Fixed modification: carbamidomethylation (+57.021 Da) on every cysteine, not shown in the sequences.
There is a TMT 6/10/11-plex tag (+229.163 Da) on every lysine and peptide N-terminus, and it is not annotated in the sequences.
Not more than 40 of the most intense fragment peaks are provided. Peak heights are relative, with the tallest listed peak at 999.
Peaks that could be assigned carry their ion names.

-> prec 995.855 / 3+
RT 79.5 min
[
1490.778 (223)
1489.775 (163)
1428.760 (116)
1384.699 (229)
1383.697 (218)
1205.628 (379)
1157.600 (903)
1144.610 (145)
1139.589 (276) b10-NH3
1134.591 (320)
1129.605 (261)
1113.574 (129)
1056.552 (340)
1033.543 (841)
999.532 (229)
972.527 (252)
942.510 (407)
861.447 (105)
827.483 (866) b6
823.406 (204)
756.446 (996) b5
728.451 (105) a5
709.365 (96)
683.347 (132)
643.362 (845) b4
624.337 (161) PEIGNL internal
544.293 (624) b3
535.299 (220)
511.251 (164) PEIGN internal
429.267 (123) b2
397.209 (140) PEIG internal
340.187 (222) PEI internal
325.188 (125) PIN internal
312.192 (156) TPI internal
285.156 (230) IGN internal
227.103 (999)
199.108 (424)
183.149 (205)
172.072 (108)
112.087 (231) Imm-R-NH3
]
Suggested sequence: AQDVIANGGTPEIGNLATPINSSP(ox)FTR (15%); AQDVIANGGTPEIGNLATP(ox)INSSPFTR (15%); something unlisted (70%)
Observed mass: 2984.543 Da

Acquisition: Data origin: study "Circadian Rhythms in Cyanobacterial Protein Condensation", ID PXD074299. The origin of the sample is Synechococcus elongatus PCC 7942 = FACHB-805. Experimental condition: strain: PCC 7942; time: dawn; extract: insoluble pellet fraction. Digestion: trypsin. Mass spectrometer Orbitrap Fusion Lumos, fragmentation HCD.